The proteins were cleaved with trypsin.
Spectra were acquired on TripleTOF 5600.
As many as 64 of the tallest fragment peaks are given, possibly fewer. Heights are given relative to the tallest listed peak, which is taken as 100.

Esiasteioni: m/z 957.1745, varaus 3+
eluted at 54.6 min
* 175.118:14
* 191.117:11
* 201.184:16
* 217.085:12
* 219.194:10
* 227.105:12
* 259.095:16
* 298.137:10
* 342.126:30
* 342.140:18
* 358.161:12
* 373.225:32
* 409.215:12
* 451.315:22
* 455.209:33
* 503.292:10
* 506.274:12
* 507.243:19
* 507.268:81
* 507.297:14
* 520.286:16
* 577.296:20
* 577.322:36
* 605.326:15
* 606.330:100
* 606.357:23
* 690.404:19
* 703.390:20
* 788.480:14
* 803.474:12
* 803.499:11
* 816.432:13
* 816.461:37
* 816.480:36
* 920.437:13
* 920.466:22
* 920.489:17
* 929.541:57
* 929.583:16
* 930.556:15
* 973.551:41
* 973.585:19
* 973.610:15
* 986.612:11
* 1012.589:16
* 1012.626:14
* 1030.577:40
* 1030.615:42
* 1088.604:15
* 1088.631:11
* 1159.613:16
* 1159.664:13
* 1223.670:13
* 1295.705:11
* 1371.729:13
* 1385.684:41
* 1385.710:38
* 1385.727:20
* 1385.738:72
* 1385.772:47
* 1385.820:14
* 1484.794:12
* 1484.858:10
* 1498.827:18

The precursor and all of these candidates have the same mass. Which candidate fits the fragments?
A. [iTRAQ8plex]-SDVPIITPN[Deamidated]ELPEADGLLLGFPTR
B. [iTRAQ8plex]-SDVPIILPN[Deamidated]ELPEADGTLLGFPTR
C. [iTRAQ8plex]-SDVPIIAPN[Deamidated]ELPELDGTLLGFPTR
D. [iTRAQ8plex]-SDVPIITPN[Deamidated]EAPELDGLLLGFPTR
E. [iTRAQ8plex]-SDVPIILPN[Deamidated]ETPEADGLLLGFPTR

Option A.

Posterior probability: 90%
Labelled peaks:
| m/z | ion |
|---|---|
| 175.118 | y(1) |
| 298.137 | internal PEA |
| 342.126 | internal PN[Deamidated]E |
| 358.161 | internal N[Deamidated]EL |
| 373.225 | y(3) |
| 507.268 | b(2) |
| 520.286 | y(4) |
| 606.330 | b(3) |
| 690.404 | y(6) |
| 703.390 | b(4) |
| 788.480 | a(5) |
| 803.474 | y(7) |
| 816.480 | b(5) |
| 920.489 | y(17)^2+ |
| 973.585 | y(9) |
| 1012.589 | b(7)-H2O |
| 1030.615 | b(7) |
| 1088.604 | y(10) |
| 1159.664 | y(11) |
| 1371.729 | b(10) |
| 1385.738 | y(13) |
| 1484.794 | b(11) |
| 1498.827 | y(14) |